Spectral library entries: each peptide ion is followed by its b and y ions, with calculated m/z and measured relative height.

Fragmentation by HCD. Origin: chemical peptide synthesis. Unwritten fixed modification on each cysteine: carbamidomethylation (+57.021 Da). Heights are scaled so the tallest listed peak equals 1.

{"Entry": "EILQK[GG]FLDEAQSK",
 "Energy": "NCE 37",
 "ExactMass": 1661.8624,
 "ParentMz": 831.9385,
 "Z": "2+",
 "ions": [
  {"mz": 147.113, "relInt": 0.27, "annotation": "y1"},
  {"mz": 234.145, "relInt": 0.69, "annotation": "y2"},
  {"mz": 243.134, "relInt": 0.74, "annotation": "b2"},
  {"mz": 356.218, "relInt": 0.12, "annotation": "b3"},
  {"mz": 362.203, "relInt": 0.23, "annotation": "y3"},
  {"mz": 433.241, "relInt": 0.49, "annotation": "y4"},
  {"mz": 484.277, "relInt": 0.25, "annotation": "b4"},
  {"mz": 562.283, "relInt": 0.66, "annotation": "y5"},
  {"mz": 677.310, "relInt": 0.65, "annotation": "y6"},
  {"mz": 790.394, "relInt": 0.68, "annotation": "y7"},
  {"mz": 937.463, "relInt": 1.00, "annotation": "y8"},
  {"mz": 1179.600, "relInt": 0.42, "annotation": "y9"}
]}

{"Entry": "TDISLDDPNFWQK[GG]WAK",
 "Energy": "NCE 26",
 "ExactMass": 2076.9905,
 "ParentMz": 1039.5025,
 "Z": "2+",
 "ions": [
  {"mz": 147.113, "relInt": 0.07, "annotation": "y1"},
  {"mz": 217.082, "relInt": 0.13, "annotation": "b2"},
  {"mz": 218.150, "relInt": 0.13, "annotation": "y2"},
  {"mz": 330.166, "relInt": 0.18, "annotation": "b3"},
  {"mz": 404.229, "relInt": 0.21, "annotation": "y3"},
  {"mz": 417.198, "relInt": 0.28, "annotation": "b4"},
  {"mz": 530.282, "relInt": 0.11, "annotation": "b5"},
  {"mz": 645.309, "relInt": 0.21, "annotation": "b6"},
  {"mz": 646.367, "relInt": 0.16, "annotation": "y4"},
  {"mz": 659.838, "relInt": 0.19, "annotation": "y9++"},
  {"mz": 717.352, "relInt": 0.09, "annotation": "y10++"},
  {"mz": 760.336, "relInt": 0.33, "annotation": "b7"},
  {"mz": 774.426, "relInt": 0.18, "annotation": "y5"},
  {"mz": 774.865, "relInt": 0.05, "annotation": "y11++"},
  {"mz": 831.407, "relInt": 0.15, "annotation": "y12++"},
  {"mz": 874.923, "relInt": 0.46, "annotation": "y13++"},
  {"mz": 931.465, "relInt": 0.30, "annotation": "y14++"},
  {"mz": 960.505, "relInt": 0.24, "annotation": "y6"},
  {"mz": 971.432, "relInt": 0.06, "annotation": "b9"},
  {"mz": 988.979, "relInt": 0.05, "annotation": "y15++"},
  {"mz": 1107.573, "relInt": 0.08, "annotation": "y7"},
  {"mz": 1118.500, "relInt": 0.10, "annotation": "b10"},
  {"mz": 1221.616, "relInt": 0.07, "annotation": "y8"},
  {"mz": 1318.669, "relInt": 1.00, "annotation": "y9"},
  {"mz": 1432.638, "relInt": 0.04, "annotation": "b12"},
  {"mz": 1433.696, "relInt": 0.40, "annotation": "y10"},
  {"mz": 1548.723, "relInt": 0.45, "annotation": "y11"},
  {"mz": 1661.807, "relInt": 0.10, "annotation": "y12"},
  {"mz": 1674.776, "relInt": 0.06, "annotation": "b13"},
  {"mz": 1748.839, "relInt": 0.08, "annotation": "y13"}
]}

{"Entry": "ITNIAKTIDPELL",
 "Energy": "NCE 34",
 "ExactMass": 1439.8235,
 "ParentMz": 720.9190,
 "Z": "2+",
 "ions": [
  {"mz": 132.102, "relInt": 0.21, "annotation": "y1"},
  {"mz": 215.139, "relInt": 0.53, "annotation": "b2"},
  {"mz": 245.186, "relInt": 0.93, "annotation": "y2"},
  {"mz": 329.182, "relInt": 1.00, "annotation": "b3"},
  {"mz": 374.229, "relInt": 0.03, "annotation": "y3"},
  {"mz": 442.266, "relInt": 0.34, "annotation": "b4"},
  {"mz": 471.281, "relInt": 0.41, "annotation": "y4"},
  {"mz": 485.782, "relInt": 0.08, "annotation": "b9++"},
  {"mz": 513.303, "relInt": 0.29, "annotation": "b5"},
  {"mz": 534.308, "relInt": 0.04, "annotation": "b10++"},
  {"mz": 586.308, "relInt": 0.08, "annotation": "y5"},
  {"mz": 598.830, "relInt": 0.04, "annotation": "b11++"},
  {"mz": 641.398, "relInt": 0.18, "annotation": "b6"},
  {"mz": 742.446, "relInt": 0.29, "annotation": "b7"},
  {"mz": 855.530, "relInt": 0.20, "annotation": "b8"},
  {"mz": 928.535, "relInt": 0.09, "annotation": "y8"},
  {"mz": 970.557, "relInt": 0.93, "annotation": "b9"},
  {"mz": 999.572, "relInt": 0.25, "annotation": "y9"},
  {"mz": 1067.609, "relInt": 0.03, "annotation": "b10"},
  {"mz": 1112.656, "relInt": 0.06, "annotation": "y10"},
  {"mz": 1196.652, "relInt": 0.87, "annotation": "b11"},
  {"mz": 1226.699, "relInt": 0.08, "annotation": "y11"},
  {"mz": 1309.736, "relInt": 0.03, "annotation": "b12"},
  {"mz": 1327.747, "relInt": 0.04, "annotation": "y12"}
]}

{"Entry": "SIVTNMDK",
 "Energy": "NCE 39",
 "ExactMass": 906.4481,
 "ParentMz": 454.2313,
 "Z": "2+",
 "ions": [
  {"mz": 147.113, "relInt": 0.59, "annotation": "y1"},
  {"mz": 201.123, "relInt": 0.97, "annotation": "b2"},
  {"mz": 254.115, "relInt": 0.03, "annotation": "y4++"},
  {"mz": 262.140, "relInt": 1.00, "annotation": "y2"},
  {"mz": 393.180, "relInt": 0.71, "annotation": "y3"},
  {"mz": 507.223, "relInt": 0.62, "annotation": "y4"},
  {"mz": 608.271, "relInt": 0.89, "annotation": "y5"},
  {"mz": 707.339, "relInt": 0.63, "annotation": "y6"}
]}

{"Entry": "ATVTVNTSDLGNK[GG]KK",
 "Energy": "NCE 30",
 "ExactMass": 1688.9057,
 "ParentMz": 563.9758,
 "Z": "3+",
 "ions": [
  {"mz": 147.113, "relInt": 0.07, "annotation": "y1"},
  {"mz": 173.092, "relInt": 0.18, "annotation": "b2"},
  {"mz": 275.208, "relInt": 0.04, "annotation": "y2"},
  {"mz": 373.208, "relInt": 0.04, "annotation": "b4"},
  {"mz": 401.251, "relInt": 0.04, "annotation": "y6++"},
  {"mz": 502.280, "relInt": 0.03, "annotation": "y8++"},
  {"mz": 552.804, "relInt": 0.13, "annotation": "y9++"},
  {"mz": 609.826, "relInt": 0.58, "annotation": "y10++"},
  {"mz": 659.360, "relInt": 0.48, "annotation": "y11++"},
  {"mz": 688.410, "relInt": 0.09, "annotation": "y5"},
  {"mz": 709.884, "relInt": 1.00, "annotation": "y12++"},
  {"mz": 759.418, "relInt": 0.55, "annotation": "y13++"},
  {"mz": 801.494, "relInt": 0.10, "annotation": "y6"},
  {"mz": 809.942, "relInt": 0.05, "annotation": "y14++"},
  {"mz": 916.521, "relInt": 0.11, "annotation": "y7"},
  {"mz": 1003.553, "relInt": 0.13, "annotation": "y8"},
  {"mz": 1104.601, "relInt": 0.09, "annotation": "y9"},
  {"mz": 1218.644, "relInt": 0.08, "annotation": "y10"}
]}

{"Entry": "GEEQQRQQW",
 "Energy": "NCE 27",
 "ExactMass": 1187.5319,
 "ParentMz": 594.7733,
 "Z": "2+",
 "ions": [
  {"mz": 187.071, "relInt": 0.69, "annotation": "b2"},
  {"mz": 205.097, "relInt": 0.63, "annotation": "y1"},
  {"mz": 333.156, "relInt": 0.25, "annotation": "y2"},
  {"mz": 428.699, "relInt": 0.26, "annotation": "b7++"},
  {"mz": 437.220, "relInt": 0.41, "annotation": "y6++"},
  {"mz": 444.173, "relInt": 0.20, "annotation": "b4"},
  {"mz": 461.214, "relInt": 0.13, "annotation": "y3"},
  {"mz": 492.728, "relInt": 0.44, "annotation": "b8++"},
  {"mz": 501.741, "relInt": 0.15, "annotation": "y7++"},
  {"mz": 572.231, "relInt": 0.13, "annotation": "b5"},
  {"mz": 617.315, "relInt": 0.55, "annotation": "y4"},
  {"mz": 728.332, "relInt": 0.62, "annotation": "b6"},
  {"mz": 745.374, "relInt": 0.66, "annotation": "y5"},
  {"mz": 856.391, "relInt": 0.77, "annotation": "b7"},
  {"mz": 873.433, "relInt": 0.46, "annotation": "y6"},
  {"mz": 984.449, "relInt": 1.00, "annotation": "b8"},
  {"mz": 1002.475, "relInt": 0.41, "annotation": "y7"}
]}

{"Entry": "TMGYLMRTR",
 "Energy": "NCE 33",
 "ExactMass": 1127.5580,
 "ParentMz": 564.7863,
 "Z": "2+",
 "ions": [
  {"mz": 175.119, "relInt": 1.00, "annotation": "y1"},
  {"mz": 233.095, "relInt": 0.65, "annotation": "b2"},
  {"mz": 276.167, "relInt": 0.24, "annotation": "y2"},
  {"mz": 290.117, "relInt": 0.64, "annotation": "b3"},
  {"mz": 338.700, "relInt": 0.13, "annotation": "y5++"},
  {"mz": 420.231, "relInt": 0.11, "annotation": "y6++"},
  {"mz": 432.268, "relInt": 0.09, "annotation": "y3"},
  {"mz": 448.742, "relInt": 0.51, "annotation": "y7++"},
  {"mz": 453.180, "relInt": 0.15, "annotation": "b4"},
  {"mz": 514.262, "relInt": 0.73, "annotation": "y8++"},
  {"mz": 563.308, "relInt": 0.20, "annotation": "y4"},
  {"mz": 676.392, "relInt": 0.24, "annotation": "y5"},
  {"mz": 839.456, "relInt": 0.11, "annotation": "y6"},
  {"mz": 853.406, "relInt": 0.16, "annotation": "b7"},
  {"mz": 896.477, "relInt": 0.56, "annotation": "y7"},
  {"mz": 954.454, "relInt": 0.15, "annotation": "b8"}
]}

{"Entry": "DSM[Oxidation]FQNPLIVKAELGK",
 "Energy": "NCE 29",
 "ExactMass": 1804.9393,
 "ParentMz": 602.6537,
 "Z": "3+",
 "ions": [
  {"mz": 147.113, "relInt": 0.07, "annotation": "y1"},
  {"mz": 203.066, "relInt": 0.11, "annotation": "b2"},
  {"mz": 204.134, "relInt": 0.08, "annotation": "y2"},
  {"mz": 317.218, "relInt": 0.10, "annotation": "y3"},
  {"mz": 323.200, "relInt": 0.02, "annotation": "y6++"},
  {"mz": 350.102, "relInt": 0.33, "annotation": "b3"},
  {"mz": 372.734, "relInt": 0.07, "annotation": "y7++"},
  {"mz": 429.276, "relInt": 0.08, "annotation": "y8++"},
  {"mz": 446.261, "relInt": 0.04, "annotation": "y4"},
  {"mz": 485.818, "relInt": 0.03, "annotation": "y9++"},
  {"mz": 497.170, "relInt": 0.05, "annotation": "b4"},
  {"mz": 517.298, "relInt": 0.17, "annotation": "y5"},
  {"mz": 534.345, "relInt": 0.36, "annotation": "y10++"},
  {"mz": 591.366, "relInt": 0.57, "annotation": "y11++"},
  {"mz": 625.229, "relInt": 0.03, "annotation": "b5"},
  {"mz": 645.393, "relInt": 0.19, "annotation": "y6"},
  {"mz": 655.396, "relInt": 0.44, "annotation": "y12++"},
  {"mz": 728.930, "relInt": 1.00, "annotation": "y13++"},
  {"mz": 739.272, "relInt": 0.08, "annotation": "b6"},
  {"mz": 744.461, "relInt": 0.35, "annotation": "y7"},
  {"mz": 802.447, "relInt": 0.16, "annotation": "y14++"},
  {"mz": 836.324, "relInt": 0.02, "annotation": "b7"},
  {"mz": 857.545, "relInt": 0.28, "annotation": "y8"},
  {"mz": 949.408, "relInt": 0.02, "annotation": "b8"},
  {"mz": 970.630, "relInt": 0.04, "annotation": "y9"},
  {"mz": 1067.682, "relInt": 0.25, "annotation": "y10"},
  {"mz": 1181.725, "relInt": 0.09, "annotation": "y11"}
]}

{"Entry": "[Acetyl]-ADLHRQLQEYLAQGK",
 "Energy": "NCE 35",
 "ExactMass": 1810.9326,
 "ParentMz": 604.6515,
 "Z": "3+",
 "ions": [
  {"mz": 147.113, "relInt": 0.62, "annotation": "y1"},
  {"mz": 204.134, "relInt": 0.65, "annotation": "y2"},
  {"mz": 229.082, "relInt": 0.21, "annotation": "b2"},
  {"mz": 332.193, "relInt": 0.30, "annotation": "y3"},
  {"mz": 342.166, "relInt": 0.08, "annotation": "b3"},
  {"mz": 382.196, "relInt": 0.58, "annotation": "b6++"},
  {"mz": 403.230, "relInt": 0.46, "annotation": "y4"},
  {"mz": 438.738, "relInt": 0.25, "annotation": "b7++"},
  {"mz": 479.225, "relInt": 0.10, "annotation": "b4"},
  {"mz": 502.767, "relInt": 0.51, "annotation": "b8++"},
  {"mz": 516.314, "relInt": 0.24, "annotation": "y5"},
  {"mz": 567.289, "relInt": 1.00, "annotation": "b9++"},
  {"mz": 635.326, "relInt": 0.44, "annotation": "b5"},
  {"mz": 648.820, "relInt": 0.46, "annotation": "b10++"},
  {"mz": 667.365, "relInt": 0.22, "annotation": "y11++"},
  {"mz": 679.377, "relInt": 0.21, "annotation": "y6"},
  {"mz": 735.894, "relInt": 0.30, "annotation": "y12++"},
  {"mz": 763.385, "relInt": 0.17, "annotation": "b6"},
  {"mz": 792.436, "relInt": 0.11, "annotation": "y13++"},
  {"mz": 808.420, "relInt": 0.23, "annotation": "y7"},
  {"mz": 876.469, "relInt": 0.19, "annotation": "b7"},
  {"mz": 936.479, "relInt": 0.10, "annotation": "y8"},
  {"mz": 1133.570, "relInt": 0.08, "annotation": "b9"}
]}

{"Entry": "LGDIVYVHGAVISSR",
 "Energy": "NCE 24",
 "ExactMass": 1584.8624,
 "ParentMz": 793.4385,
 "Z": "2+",
 "ions": [
  {"mz": 175.119, "relInt": 0.13, "annotation": "y1"},
  {"mz": 286.140, "relInt": 0.24, "annotation": "b3"},
  {"mz": 349.183, "relInt": 0.09, "annotation": "y3"},
  {"mz": 399.224, "relInt": 0.20, "annotation": "b4"},
  {"mz": 413.730, "relInt": 0.06, "annotation": "y8++"},
  {"mz": 462.267, "relInt": 0.08, "annotation": "y4"},
  {"mz": 463.264, "relInt": 0.02, "annotation": "y9++"},
  {"mz": 498.292, "relInt": 0.22, "annotation": "b5"},
  {"mz": 544.796, "relInt": 0.27, "annotation": "y10++"},
  {"mz": 594.330, "relInt": 0.21, "annotation": "y11++"},
  {"mz": 632.373, "relInt": 0.07, "annotation": "y6"},
  {"mz": 650.872, "relInt": 0.35, "annotation": "y12++"},
  {"mz": 661.356, "relInt": 0.22, "annotation": "b6"},
  {"mz": 689.394, "relInt": 0.47, "annotation": "y7"},
  {"mz": 708.386, "relInt": 0.10, "annotation": "y13++"},
  {"mz": 736.896, "relInt": 0.12, "annotation": "y14++"},
  {"mz": 760.424, "relInt": 0.17, "annotation": "b7"},
  {"mz": 826.453, "relInt": 1.00, "annotation": "y8"},
  {"mz": 897.483, "relInt": 0.26, "annotation": "b8"},
  {"mz": 925.521, "relInt": 0.49, "annotation": "y9"},
  {"mz": 954.504, "relInt": 0.06, "annotation": "b9"},
  {"mz": 1025.542, "relInt": 0.06, "annotation": "b10"},
  {"mz": 1088.585, "relInt": 0.71, "annotation": "y10"},
  {"mz": 1124.610, "relInt": 0.05, "annotation": "b11"},
  {"mz": 1187.653, "relInt": 0.26, "annotation": "y11"},
  {"mz": 1237.694, "relInt": 0.06, "annotation": "b12"},
  {"mz": 1411.758, "relInt": 0.03, "annotation": "b14"}
]}

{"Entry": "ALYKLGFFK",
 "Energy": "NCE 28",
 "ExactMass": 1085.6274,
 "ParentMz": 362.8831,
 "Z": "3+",
 "ions": [
  {"mz": 147.113, "relInt": 0.15, "annotation": "y1"},
  {"mz": 185.128, "relInt": 0.12, "annotation": "b2"},
  {"mz": 294.181, "relInt": 0.24, "annotation": "y2"},
  {"mz": 370.229, "relInt": 0.16, "annotation": "y6++"},
  {"mz": 441.250, "relInt": 0.09, "annotation": "y3"},
  {"mz": 451.760, "relInt": 0.32, "annotation": "y7++"},
  {"mz": 498.271, "relInt": 0.35, "annotation": "y4"},
  {"mz": 508.302, "relInt": 0.08, "annotation": "y8++"},
  {"mz": 611.355, "relInt": 1.00, "annotation": "y5"},
  {"mz": 739.450, "relInt": 0.44, "annotation": "y6"},
  {"mz": 902.513, "relInt": 0.11, "annotation": "y7"}
]}